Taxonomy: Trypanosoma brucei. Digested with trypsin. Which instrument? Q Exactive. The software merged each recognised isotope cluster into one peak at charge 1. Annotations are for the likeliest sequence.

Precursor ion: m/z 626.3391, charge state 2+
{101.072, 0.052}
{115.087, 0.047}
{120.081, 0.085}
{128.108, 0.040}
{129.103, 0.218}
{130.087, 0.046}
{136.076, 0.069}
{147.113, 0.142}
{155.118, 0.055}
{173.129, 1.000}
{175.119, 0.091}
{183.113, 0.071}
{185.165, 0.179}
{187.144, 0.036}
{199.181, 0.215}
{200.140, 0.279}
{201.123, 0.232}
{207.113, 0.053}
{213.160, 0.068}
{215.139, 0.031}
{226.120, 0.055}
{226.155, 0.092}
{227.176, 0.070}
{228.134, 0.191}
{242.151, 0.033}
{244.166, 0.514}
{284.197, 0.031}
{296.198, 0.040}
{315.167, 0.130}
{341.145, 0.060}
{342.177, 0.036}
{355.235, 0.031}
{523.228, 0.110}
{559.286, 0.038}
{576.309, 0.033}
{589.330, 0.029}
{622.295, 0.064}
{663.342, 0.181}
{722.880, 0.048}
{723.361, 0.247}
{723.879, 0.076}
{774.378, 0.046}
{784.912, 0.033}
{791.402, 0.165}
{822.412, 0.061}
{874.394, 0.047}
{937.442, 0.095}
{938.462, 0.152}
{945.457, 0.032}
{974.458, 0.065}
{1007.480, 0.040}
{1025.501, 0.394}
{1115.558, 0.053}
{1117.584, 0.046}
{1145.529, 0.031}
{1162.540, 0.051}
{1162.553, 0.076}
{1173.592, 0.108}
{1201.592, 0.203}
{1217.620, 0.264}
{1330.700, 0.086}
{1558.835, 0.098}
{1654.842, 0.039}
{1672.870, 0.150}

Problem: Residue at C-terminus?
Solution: Arginine [R].

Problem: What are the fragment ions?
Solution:
175.119 → y1
576.309 → y5
663.342 → y6
791.402 → y7
938.462 → y8
1025.501 → y9
227.176 → b2
589.330 → b5
559.286 → y5-NH3
774.378 → y7-NH3
296.198 → b3-H2O
199.181 → a2
101.072 → immonium Q
120.081 → immonium F

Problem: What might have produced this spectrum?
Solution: LLSFQSNSSIR
Conf.: very high

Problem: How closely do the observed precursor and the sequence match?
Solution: The calculated value is m/z 626.3382, and the resulting error is +1.4 ppm.